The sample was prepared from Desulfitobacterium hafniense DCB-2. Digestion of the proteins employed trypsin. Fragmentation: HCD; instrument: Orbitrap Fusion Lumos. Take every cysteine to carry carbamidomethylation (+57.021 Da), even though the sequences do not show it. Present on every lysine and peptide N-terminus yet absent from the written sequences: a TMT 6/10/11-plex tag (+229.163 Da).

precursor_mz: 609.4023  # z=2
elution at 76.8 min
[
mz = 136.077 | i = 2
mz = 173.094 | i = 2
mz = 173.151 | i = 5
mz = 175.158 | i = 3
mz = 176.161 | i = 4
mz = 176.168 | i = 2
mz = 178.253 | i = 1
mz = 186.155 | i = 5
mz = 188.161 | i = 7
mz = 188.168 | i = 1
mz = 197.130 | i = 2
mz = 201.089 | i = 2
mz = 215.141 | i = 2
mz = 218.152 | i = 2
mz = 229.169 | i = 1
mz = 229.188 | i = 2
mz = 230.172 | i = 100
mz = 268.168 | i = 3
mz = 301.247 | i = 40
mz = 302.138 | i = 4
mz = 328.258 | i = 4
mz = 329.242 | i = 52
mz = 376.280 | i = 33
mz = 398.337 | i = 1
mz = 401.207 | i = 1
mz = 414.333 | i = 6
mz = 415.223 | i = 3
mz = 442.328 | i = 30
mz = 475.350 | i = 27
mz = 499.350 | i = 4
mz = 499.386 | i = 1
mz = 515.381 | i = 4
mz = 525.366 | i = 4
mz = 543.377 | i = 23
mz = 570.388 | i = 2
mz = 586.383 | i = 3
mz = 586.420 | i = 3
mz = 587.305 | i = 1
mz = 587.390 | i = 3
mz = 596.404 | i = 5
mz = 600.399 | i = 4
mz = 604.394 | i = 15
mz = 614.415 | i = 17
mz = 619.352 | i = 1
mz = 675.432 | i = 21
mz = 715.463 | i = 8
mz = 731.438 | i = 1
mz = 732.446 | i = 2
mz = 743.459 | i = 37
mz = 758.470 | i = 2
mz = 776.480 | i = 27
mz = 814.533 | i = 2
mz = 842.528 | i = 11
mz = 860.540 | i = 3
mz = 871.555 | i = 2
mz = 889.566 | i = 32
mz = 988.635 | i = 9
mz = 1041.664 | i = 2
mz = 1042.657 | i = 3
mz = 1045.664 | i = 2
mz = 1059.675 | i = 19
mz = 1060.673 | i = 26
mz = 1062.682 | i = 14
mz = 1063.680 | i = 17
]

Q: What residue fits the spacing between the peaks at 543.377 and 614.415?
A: The two peaks differ by 71.038; this matches alanine (A), residue mass 71.037.

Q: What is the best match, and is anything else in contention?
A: VLTAEVK
Probability: 0.99

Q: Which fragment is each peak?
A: 173.09 is TA internal, 197.13 is LT-H2O internal, 201.09 is AE internal, 215.14 is LT internal, 230.17 is whole tag, 301.25 is a1, 302.14 is TAE internal, 329.24 is b1, 376.28 is y1, 401.21 is TAEV internal, 414.33 is a2, 415.22 is LTAE internal, 442.33 is b2, 475.35 is y2, 515.38 is a3, 525.37 is b3-H2O, 543.38 is b3, 586.38 is y3-H2O, 586.42 is a4, 596.40 is b4-H2O, 600.40 is prec-H2O 2+, 604.39 is y3, 614.42 is b4, 675.43 is y4, 715.46 is a5, 743.46 is b5, 758.47 is y5-H2O, 776.48 is y5, 814.53 is a6, 842.53 is b6, 871.56 is y6-H2O, 889.57 is y6

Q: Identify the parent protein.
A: Threonine aldolase (Dhaf_1081, B8FZR7), residues 102 to 108.